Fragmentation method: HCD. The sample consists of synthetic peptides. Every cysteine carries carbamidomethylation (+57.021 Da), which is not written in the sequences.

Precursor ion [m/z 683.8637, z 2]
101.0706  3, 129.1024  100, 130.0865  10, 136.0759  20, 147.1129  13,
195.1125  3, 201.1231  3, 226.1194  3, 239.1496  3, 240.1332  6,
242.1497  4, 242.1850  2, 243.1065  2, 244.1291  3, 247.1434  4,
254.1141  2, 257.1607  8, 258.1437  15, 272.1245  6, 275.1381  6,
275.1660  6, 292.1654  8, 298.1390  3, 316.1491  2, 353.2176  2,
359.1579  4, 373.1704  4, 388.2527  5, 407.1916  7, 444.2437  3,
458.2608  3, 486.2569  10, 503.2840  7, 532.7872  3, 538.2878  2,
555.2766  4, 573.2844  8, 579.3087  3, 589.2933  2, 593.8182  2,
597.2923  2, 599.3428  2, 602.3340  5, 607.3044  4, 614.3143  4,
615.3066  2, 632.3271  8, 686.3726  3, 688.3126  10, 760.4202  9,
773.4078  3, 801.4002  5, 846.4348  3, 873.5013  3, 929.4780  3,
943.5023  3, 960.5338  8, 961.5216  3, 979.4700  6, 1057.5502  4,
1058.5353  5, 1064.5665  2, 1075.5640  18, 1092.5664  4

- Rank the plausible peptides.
  * YKDSLKEDIQK (99%)

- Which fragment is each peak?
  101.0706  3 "immonium Q", 129.1024  100 "y1-H2O", 130.0865  10 "y1-NH3", 136.0759  20 "immonium Y", 147.1129  13 "y1",
195.1125  3 "?", 201.1231  3 "int SL", 226.1194  3 "?", 239.1496  3 "?", 240.1332  6 "?",
242.1497  4 "int IQ", 242.1850  2 "int LK", 243.1065  2 "?", 244.1291  3 "int KD", 247.1434  4 "?",
254.1141  2 "?", 257.1607  8 "y2-H2O", 258.1437  15 "y2-NH3", 272.1245  6 "?", 275.1381  6 "b2-NH3",
275.1660  6 "y2", 292.1654  8 "b2", 298.1390  3 "int DSL-H2O", 316.1491  2 "int DSL", 353.2176  2 "?",
359.1579  4 "?", 373.1704  4 "int KED", 388.2527  5 "y3", 407.1916  7 "b3", 444.2437  3 "int KDSL",
458.2608  3 "int SLKE", 486.2569  10 "y4-NH3", 503.2840  7 "y4", 532.7872  3 "?", 538.2878  2 "y9++",
555.2766  4 "?", 573.2844  8 "?", 579.3087  3 "?", 589.2933  2 "b5-H2O", 593.8182  2 "y10-NH3++",
597.2923  2 "?", 599.3428  2 "?", 602.3340  5 "y10++", 607.3044  4 "b5", 614.3143  4 "y5-H2O",
615.3066  2 "y5-NH3", 632.3271  8 "y5", 686.3726  3 "?", 688.3126  10 "?", 760.4202  9 "y6",
773.4078  3 "?", 801.4002  5 "?", 846.4348  3 "b7-H2O", 873.5013  3 "y7", 929.4780  3 "?",
943.5023  3 "y8-NH3", 960.5338  8 "y8", 961.5216  3 "?", 979.4700  6 "b8", 1057.5502  4 "y9-H2O",
1058.5353  5 "y9-NH3", 1064.5665  2 "a9", 1075.5640  18 "y9", 1092.5664  4 "b9"

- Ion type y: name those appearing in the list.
  y1, y2, y3, y4, y5, y6, y7, y8, y9 and y10.

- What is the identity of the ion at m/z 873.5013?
  The peak at m/z 873.5013 is the ion y7, which here means the last 7 residues (LKEDIQK), charge 1+.